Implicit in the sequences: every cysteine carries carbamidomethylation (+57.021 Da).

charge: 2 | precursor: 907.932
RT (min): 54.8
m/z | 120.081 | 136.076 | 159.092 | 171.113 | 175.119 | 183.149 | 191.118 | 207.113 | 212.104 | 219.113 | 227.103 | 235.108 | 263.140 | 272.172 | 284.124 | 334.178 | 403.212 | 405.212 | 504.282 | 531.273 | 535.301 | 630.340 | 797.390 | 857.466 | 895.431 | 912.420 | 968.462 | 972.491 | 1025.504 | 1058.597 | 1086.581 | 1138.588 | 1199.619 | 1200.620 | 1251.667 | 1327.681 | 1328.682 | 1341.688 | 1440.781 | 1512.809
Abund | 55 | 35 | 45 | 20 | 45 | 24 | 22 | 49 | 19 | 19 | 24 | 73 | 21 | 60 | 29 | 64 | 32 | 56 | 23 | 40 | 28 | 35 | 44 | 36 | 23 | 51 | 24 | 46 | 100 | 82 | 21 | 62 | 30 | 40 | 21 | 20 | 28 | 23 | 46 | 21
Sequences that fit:
#1 FADDDLIIDFDNFVR [99%]
Modifications: none; Chemical formula: C83H119N19O27; Calculated mass: 1813.8523 Da; Cleavages seen: 8 of 14; From protein: Calpain-2 catalytic subunit (CAPN2, Q27971); Organism: Bos taurus; Neutral mass: 1813.849 Da; Order taken from the database: F1-A2, F10-D11, N12-V14
Peak assignments: 175.12 -> y(1) | 535.30 -> y(4) | 797.39 -> y(6) | 912.42 -> y(7) | 1025.50 -> y(8) | 1138.59 -> y(9) | 1251.67 -> y(10) | 219.11 -> b(2) | 191.12 -> a(2) | 120.08 -> imm F
Probably mixed in: AYVAVLGDIM(ox)GTALQNLDNLVQMPR, charge 3, m/z 906.80; its peaks: 235.11 -> b(2) | 272.17 -> y(2) | 334.18 -> b(3) | 403.21 -> y(3) | 405.21 -> b(4) | 504.28 -> b(5) | 531.27 -> y(4) | 630.34 -> y(5) | 857.47 -> y(7) | 972.49 -> y(8) | 1199.62 -> y(10) | 1327.68 -> y(11)

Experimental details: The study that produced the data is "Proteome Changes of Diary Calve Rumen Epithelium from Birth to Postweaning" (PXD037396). The sample analysed here came from Bos taurus. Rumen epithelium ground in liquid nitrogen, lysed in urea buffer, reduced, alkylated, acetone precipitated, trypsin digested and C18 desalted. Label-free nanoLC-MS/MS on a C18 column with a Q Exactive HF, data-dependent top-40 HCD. Sample details: strain: Holstein; material: rumen epithelium. Digestion protease: trypsin. Note that the data were acquired on Q Exactive HF with HCD fragmentation.